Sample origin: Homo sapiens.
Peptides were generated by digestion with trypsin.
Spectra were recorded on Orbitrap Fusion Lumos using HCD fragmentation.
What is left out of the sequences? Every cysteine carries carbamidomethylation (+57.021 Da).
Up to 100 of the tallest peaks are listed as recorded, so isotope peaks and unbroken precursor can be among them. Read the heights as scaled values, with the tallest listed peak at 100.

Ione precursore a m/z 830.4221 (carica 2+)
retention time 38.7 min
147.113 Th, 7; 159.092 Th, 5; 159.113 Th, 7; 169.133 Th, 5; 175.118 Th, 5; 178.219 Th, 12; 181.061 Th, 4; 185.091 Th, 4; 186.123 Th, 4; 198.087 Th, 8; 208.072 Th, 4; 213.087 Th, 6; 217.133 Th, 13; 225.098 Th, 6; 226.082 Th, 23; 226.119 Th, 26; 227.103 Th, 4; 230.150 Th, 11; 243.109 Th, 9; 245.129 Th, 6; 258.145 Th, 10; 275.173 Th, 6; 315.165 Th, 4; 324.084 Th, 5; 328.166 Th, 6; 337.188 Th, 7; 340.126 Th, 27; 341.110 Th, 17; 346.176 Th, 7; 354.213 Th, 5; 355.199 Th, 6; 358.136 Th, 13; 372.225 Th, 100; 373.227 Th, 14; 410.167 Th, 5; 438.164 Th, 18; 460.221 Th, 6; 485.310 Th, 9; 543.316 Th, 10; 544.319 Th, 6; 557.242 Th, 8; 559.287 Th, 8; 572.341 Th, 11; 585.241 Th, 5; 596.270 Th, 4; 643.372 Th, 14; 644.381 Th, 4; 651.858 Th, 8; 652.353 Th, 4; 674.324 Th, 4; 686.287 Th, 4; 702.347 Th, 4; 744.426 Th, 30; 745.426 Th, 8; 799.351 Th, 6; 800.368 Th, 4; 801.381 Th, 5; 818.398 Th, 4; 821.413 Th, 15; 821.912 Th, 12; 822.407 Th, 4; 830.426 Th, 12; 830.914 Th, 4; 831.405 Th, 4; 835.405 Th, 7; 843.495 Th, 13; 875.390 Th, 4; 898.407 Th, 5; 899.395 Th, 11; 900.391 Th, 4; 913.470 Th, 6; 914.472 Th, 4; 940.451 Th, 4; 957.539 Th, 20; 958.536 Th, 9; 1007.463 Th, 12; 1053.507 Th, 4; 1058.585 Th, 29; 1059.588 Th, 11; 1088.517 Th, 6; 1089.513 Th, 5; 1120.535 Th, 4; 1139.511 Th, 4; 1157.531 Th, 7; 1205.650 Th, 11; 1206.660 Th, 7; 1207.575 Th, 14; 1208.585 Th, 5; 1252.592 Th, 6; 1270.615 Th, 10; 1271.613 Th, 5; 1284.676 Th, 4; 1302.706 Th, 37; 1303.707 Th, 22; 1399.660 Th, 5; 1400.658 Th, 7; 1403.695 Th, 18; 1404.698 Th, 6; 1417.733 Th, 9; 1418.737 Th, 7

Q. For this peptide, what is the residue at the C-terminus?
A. Lysine (K).

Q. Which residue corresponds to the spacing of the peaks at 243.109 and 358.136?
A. The peaks are 115.027 apart, matching aspartate (D) with residue mass 115.027.

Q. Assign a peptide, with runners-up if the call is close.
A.
1) QNDPFTNVTASLPQK (firm)

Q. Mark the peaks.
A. 147.113 -> y1 +K, 275.173 -> y2 +Q, 372.225 -> y3 +P, 485.310 -> y4 +L, 572.341 -> y5 +S, 643.372 -> y6 +A, 744.426 -> y7 +T, 843.495 -> y8 +V, 957.539 -> y9 +N, 1058.585 -> y10 +T, 1205.650 -> y11 +F, 1302.706 -> y12 +P, 651.858 -> y12^2, 1417.733 -> y13 +D, 243.109 -> b2 +QN, 358.136 -> b3 +D, 258.145 -> y2-NH3, 354.213 -> y3-H2O, 355.199 -> y3-NH3, 225.098 -> b2-H2O, 226.082 -> b2-NH3, 340.126 -> b3-H2O, 341.110 -> b3-NH3, 438.164 -> b4-NH3, 898.407 -> b8-H2O, 899.395 -> b8-NH3, 1157.531 -> b11-H2O, 1270.615 -> b12-H2O, 821.413 -> prec-H2O^2, 830.426 -> prec^2, 185.091 -> internal DP-CO, 213.087 -> internal DP, 217.133 -> internal PF-CO, 226.119 -> internal PQ, 245.129 -> internal PF, 315.165 -> internal TNV, 328.166 -> internal PFT-H2O, 346.176 -> internal PFT, 460.221 -> internal PFTN, 559.287 -> internal PFTNV, 373.227 -> y3 M+1, 644.381 -> y6 M+1, 745.426 -> y7 M+1, 821.912 -> prec-H2O^2 M+1, 822.407 -> prec-H2O^2 M+2, 900.391 -> b8-NH3 M+1, 958.536 -> y9 M+1, 1059.588 -> y10 M+1, 1206.660 -> y11 M+1, 1271.613 -> b12-H2O M+1, 1303.707 -> y12 M+1, 1418.737 -> y13 M+1

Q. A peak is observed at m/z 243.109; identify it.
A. Ion: b2. m/z: 243.109. Corresponds to the first 2 residues (QN), charge 1+.

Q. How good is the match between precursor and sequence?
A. By calculation the m/z is 830.4205, which means an error of +2.0 ppm.

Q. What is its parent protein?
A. Rab11 family-interacting protein 2 (RAB11FIP2, Q7L804), residues 300 to 314.